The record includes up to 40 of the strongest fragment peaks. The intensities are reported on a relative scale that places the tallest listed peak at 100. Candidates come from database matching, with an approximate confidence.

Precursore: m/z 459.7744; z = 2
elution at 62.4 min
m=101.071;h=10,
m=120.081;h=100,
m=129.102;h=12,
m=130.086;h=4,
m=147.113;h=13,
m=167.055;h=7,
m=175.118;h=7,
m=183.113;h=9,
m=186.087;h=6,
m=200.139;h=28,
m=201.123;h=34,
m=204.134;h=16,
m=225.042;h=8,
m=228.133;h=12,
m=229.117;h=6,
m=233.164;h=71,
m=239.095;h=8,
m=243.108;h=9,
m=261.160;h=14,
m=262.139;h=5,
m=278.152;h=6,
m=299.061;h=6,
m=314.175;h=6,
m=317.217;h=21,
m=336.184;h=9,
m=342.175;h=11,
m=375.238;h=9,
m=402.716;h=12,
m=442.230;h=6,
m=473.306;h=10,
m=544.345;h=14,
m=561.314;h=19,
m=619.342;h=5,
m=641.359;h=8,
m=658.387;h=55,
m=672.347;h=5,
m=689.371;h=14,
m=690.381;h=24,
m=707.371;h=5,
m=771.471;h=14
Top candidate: FLNAGVLGK
Estimated probability: 0.90
Next best: FLNAGVIGK (0.10)
Mods: none
Calculated mass: 917.5335 Da
Precursor mass error: +0.9 ppm
Matched intensity: 66%
What each peak is (first sequence): immonium F 120.08 | y1-18 129.10 | y1-17 130.09 | y1 147.11 | internal NA 186.09 | internal LN-28 200.14 | y2 204.13 | internal LN 228.13 | a2 233.16 | internal NAG 243.11 | b2 261.16 | y3 317.22 | internal NAGV 342.18 | y5 473.31 | y6 544.35 | y7-17 641.36 | y7 658.39 | y8 771.47

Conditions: In terms of species, the sample is from Marchantia polymorpha. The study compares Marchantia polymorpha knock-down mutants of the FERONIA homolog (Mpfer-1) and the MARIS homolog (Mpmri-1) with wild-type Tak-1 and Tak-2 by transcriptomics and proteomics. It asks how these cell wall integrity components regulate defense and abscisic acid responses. Conditions of this sample: run type: fraction series; material: thallus with rhizoids; pooled conditions: Tak-1, Tak-2, Mpfer-1, Mpmri-1; extract: strong cation exchange fractionation; fraction: SCX fraction 7. The proteins had been digested by trypsin. How were the spectra acquired? On Q Exactive Plus, using HCD.